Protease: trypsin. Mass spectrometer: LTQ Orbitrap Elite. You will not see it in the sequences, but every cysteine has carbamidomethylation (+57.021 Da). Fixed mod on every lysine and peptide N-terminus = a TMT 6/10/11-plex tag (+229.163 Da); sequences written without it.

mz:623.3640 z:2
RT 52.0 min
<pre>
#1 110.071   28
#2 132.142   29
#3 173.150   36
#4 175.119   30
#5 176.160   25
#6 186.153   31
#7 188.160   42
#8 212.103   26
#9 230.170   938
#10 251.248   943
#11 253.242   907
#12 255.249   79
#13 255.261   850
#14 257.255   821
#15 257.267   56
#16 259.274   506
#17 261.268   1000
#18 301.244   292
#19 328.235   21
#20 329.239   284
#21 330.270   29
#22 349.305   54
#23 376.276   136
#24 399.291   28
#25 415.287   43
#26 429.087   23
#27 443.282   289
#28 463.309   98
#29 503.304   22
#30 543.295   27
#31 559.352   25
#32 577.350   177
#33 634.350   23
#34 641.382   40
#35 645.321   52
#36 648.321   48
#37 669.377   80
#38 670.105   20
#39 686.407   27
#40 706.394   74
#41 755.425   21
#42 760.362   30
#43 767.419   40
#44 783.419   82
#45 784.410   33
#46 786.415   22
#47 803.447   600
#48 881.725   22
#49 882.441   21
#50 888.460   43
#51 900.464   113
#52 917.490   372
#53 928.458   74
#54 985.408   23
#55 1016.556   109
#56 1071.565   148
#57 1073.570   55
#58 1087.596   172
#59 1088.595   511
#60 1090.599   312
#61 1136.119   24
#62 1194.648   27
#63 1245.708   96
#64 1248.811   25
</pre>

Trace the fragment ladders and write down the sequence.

Precursor neutral mass is 1244.713 Da (m/z 623.3640, charge state 2+).

y ions read from the C-terminal end; the starting point is water plus a proton (19.018):
y1 376.276: +357.258 = K(+229.16)
y2 463.309: +87.033 = S
y3 577.350: +114.041 = N
y4 706.394: +129.044 = E
y5 803.447: +97.053 = P
y6 917.490: +114.043 = N
The gap from the last y ion to the whole peptide (MH+) is 328.23, which corresponds to V with the terminal +229.16

From the N-terminus, the b series, with one proton (1.007) as its origin:
b1 329.239: +328.232 = V with the terminal +229.16
b2 443.282: +114.043 = N
b4 669.377: +226.095 = possibly E + P
b5 783.419: +114.042 = N
Beyond the last b ion, up to the whole peptide (MH+, less water): 444.29 = possibly K(+229.16) + S

The peptide assignment is VNPENSK, for which the calculated mass is 1244.713 Da.

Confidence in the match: secure
Labelled peaks:
  230.170 tag ion
  301.244 a1+
  329.239 b1+
  376.276 y1+
  415.287 a2+
  443.282 b2+
  463.309 y2+
  577.350 y3+
  641.382 a4+
  669.377 b4+
  706.394 y4+
  755.425 a5+
  783.419 b5+
  786.415 y5-NH3+
  803.447 y5+
  900.464 y6-NH3+
  917.490 y6+